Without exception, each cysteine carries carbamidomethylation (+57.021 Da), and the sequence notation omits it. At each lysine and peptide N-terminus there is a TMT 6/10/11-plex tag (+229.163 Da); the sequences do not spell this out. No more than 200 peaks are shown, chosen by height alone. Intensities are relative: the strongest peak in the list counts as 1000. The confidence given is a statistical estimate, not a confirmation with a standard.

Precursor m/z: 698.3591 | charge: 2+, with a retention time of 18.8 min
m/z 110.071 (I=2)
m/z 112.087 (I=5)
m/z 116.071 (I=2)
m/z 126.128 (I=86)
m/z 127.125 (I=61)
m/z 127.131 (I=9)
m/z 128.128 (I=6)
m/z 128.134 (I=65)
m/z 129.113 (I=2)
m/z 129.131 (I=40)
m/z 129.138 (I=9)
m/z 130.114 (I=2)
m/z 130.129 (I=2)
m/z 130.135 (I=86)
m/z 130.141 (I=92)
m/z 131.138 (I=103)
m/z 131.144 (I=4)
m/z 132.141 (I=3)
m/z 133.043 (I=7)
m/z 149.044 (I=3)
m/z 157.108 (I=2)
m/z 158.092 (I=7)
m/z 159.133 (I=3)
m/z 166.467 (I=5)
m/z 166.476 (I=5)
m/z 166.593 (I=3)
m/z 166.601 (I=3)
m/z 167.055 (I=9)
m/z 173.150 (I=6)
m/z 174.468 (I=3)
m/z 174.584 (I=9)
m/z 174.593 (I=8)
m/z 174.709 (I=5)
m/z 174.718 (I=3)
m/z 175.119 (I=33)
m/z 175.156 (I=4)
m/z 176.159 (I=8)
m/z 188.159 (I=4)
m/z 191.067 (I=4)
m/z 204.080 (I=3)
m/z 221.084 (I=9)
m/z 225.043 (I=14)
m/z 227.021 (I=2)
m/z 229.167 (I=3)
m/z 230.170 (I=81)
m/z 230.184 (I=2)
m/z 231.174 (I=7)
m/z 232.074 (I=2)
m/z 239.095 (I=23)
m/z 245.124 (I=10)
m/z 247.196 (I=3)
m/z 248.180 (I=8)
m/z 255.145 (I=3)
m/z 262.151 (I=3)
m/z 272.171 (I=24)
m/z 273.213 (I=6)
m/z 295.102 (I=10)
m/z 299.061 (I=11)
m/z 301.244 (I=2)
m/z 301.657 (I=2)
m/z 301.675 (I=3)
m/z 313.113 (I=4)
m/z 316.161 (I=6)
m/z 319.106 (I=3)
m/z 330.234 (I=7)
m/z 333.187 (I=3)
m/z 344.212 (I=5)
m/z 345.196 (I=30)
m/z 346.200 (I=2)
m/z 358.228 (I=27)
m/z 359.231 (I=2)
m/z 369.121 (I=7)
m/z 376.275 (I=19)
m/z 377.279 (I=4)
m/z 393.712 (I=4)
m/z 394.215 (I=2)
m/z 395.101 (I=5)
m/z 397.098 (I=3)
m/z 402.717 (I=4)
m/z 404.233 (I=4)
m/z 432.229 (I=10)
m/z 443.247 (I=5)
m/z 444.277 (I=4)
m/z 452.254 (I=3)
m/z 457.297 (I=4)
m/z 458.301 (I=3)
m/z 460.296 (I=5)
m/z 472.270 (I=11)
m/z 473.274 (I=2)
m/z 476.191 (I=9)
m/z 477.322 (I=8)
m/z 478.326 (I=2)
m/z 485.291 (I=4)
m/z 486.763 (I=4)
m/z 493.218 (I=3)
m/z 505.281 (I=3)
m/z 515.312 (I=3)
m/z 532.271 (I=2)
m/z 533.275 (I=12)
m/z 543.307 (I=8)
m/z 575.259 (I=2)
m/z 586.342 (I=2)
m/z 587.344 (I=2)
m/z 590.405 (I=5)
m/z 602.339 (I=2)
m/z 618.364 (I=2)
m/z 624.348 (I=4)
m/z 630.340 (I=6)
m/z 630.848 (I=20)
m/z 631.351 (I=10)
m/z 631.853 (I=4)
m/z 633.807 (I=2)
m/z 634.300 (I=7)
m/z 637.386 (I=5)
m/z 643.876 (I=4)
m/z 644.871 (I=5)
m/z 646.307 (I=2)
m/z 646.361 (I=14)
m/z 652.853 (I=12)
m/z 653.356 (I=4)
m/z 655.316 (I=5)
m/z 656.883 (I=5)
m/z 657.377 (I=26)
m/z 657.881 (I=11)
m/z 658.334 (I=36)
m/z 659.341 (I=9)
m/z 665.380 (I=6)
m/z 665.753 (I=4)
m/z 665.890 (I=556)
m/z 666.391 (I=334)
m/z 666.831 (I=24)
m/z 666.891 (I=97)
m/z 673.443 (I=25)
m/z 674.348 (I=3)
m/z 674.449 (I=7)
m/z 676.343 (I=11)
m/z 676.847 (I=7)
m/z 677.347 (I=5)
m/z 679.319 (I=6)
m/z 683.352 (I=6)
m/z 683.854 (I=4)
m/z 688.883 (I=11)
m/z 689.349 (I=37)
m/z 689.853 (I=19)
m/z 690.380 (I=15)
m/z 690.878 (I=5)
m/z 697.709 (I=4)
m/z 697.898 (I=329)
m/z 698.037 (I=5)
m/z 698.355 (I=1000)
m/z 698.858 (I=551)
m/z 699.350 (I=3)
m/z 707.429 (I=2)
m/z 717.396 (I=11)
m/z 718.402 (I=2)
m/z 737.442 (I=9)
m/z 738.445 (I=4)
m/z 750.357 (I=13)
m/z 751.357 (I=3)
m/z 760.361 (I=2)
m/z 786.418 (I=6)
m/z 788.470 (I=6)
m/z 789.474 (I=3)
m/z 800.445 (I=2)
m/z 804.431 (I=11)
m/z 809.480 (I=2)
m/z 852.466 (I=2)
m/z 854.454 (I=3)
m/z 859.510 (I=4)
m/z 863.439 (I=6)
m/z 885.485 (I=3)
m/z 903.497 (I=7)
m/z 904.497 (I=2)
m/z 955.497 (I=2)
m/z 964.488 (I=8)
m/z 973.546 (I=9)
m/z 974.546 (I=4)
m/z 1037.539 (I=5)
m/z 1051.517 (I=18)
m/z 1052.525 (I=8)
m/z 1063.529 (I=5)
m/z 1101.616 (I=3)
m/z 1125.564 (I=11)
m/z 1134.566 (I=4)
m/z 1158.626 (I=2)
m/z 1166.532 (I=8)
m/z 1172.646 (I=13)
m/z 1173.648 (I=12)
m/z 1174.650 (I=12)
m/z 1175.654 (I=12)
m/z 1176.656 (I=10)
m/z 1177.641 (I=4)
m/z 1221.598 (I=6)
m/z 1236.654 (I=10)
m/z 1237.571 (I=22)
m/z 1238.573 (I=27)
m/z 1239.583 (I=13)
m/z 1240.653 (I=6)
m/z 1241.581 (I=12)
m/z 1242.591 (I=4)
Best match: DSTIASVCASR (confidence 99%)
Modifications: only the fixed ones; Formula: C53[13C]4H99N16[15N]O21S; Calculated mass: 1394.7027 Da; Bonds covered: 10 of 10; Observed mass: 1394.704 Da; Order not shown by the fragments: none
Identified fragments: 112.087 imm(R-17), 126.128 tag reporter, 127.125 tag reporter, 127.131 tag reporter, 128.128 tag reporter, 128.134 tag reporter, 129.113 imm(R), 129.131 tag reporter, 129.138 tag reporter, 130.129 tag reporter, 130.135 tag reporter, 130.141 tag reporter, 131.138 tag reporter, 131.144 tag reporter, 132.141 tag reporter iso1, 133.043 imm(C(cam)), 157.108 y1-18, 158.092 y1-17, 175.119 y1, 230.170 cleaved tag, 231.174 cleaved tag iso1, 245.124 y2-17, 262.151 y2, 316.161 y3-17, 333.187 y3, 345.196 b1, 346.200 b1 iso1, 404.233 a2, 432.229 b2, 476.191 y4-17, 493.218 y4, 505.281 a3, 533.275 b3, 575.259 y5-17, 618.364 a4, 646.361 b4, 679.319 y6, 689.349 prec-18(2+), 689.853 prec-18(2+) iso1, 698.355 prec(2+), 698.858 prec(2+) iso1, 717.396 b5, 718.402 b5 iso1, 750.357 y7, 751.357 y7 iso1, 786.418 b6-18, 804.431 b6, 863.439 y8, 885.485 b7-18, 903.497 b7, 904.497 b7 iso1, 964.488 y9, 1051.517 y10, 1052.525 y10 iso1, 1063.529 b8, 1134.566 b9, 1221.598 b10
Probable co-eluting peptide: QNADM(ox)LTK, 2+, precursor 697.89. Ions: 376.275 y1, 472.270 b2, 477.322 y2, 543.307 b3, 590.405 y3, 658.334 b4, 737.442 y4, 852.466 y5

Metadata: Organism(s): Oceanidesulfovibrio marinus. Experimental condition: run type: fraction series; strain: CS1; material: cells. The digestion used trypsin. The instrument was Q Exactive Plus, and the fragmentation method was HCD.